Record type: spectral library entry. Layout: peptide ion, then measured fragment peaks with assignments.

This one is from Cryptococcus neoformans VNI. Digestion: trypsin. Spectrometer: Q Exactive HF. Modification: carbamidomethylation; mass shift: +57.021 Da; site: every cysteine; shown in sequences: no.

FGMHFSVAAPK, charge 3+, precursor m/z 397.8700
70.066:0.14 = immonium P|72.081:0.14 = immonium V|
74.061:0.02 = y1²⁺|84.081:0.07 = immonium K-NH3|
86.097:0.24|104.053:0.02 = immonium M|
110.071:0.12 = immonium H|113.071:0.02|
120.081:1.00 = immonium F|129.102:0.08 = y1-H2O|
130.086:0.03 = y1-NH3|136.076:0.02|
147.113:0.06 = y1|177.102:0.03 = a2|
183.149:0.02|185.128:0.03|
187.144:0.11|199.180:0.06|
205.097:0.02 = b2|215.138:0.02|
226.155:0.05 = y2-H2O|227.175:0.02|
230.149:0.04|244.165:0.26 = y2|
258.144:0.02 = int SVA|269.106:0.02 = int MH|
308.117:0.02|315.202:0.05 = y3|
326.127:0.06 = int GMH|386.239:0.08 = y4|
428.737:0.08 = y8²⁺|445.200:0.03 = a4|
473.195:0.04 = b4|485.307:0.03 = y5|
522.767:0.08 = y10²⁺|536.307:0.04|
567.313:0.05|572.339:0.05 = y6|
579.313:0.05|719.407:0.04 = y7
Confidence in the match: 0.99

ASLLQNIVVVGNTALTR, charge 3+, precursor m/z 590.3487
55.055:0.05|70.066:0.04|
72.081:1.00 = immonium V|74.061:0.02 = immonium T|
86.097:0.56 = immonium L/I|102.055:0.03|
120.081:0.06|136.076:0.03|
159.076:0.03 = b2|159.092:0.03|
171.149:0.05 = int VV-CO|173.128:0.03 = int SL-CO|
175.119:0.03 = y1|185.165:0.03|
199.144:0.05 = int VV|200.139:0.04 = int NI-CO|
201.123:0.04 = int SL|215.138:0.02 = int LT|
228.134:0.02 = int NI|254.150:0.05 = b3-H2O|
272.159:0.03 = b3|304.031:0.04|
356.192:0.03 = int LQN|357.699:0.03 = y7-H2O²⁺|
385.243:0.02 = b4|389.250:0.06 = y3|
420.253:0.03|460.287:0.08 = y4|
469.278:0.03 = int LLQN|561.335:0.04 = y5|
627.347:0.03 = b6|675.378:0.05 = y6|
719.087:0.03|719.181:0.06|
719.242:0.03|732.399:0.11 = y7|
740.426:0.03 = b7|831.471:0.04 = y8|
943.021:0.02|1464.286:0.02
Confidence in the match: 0.99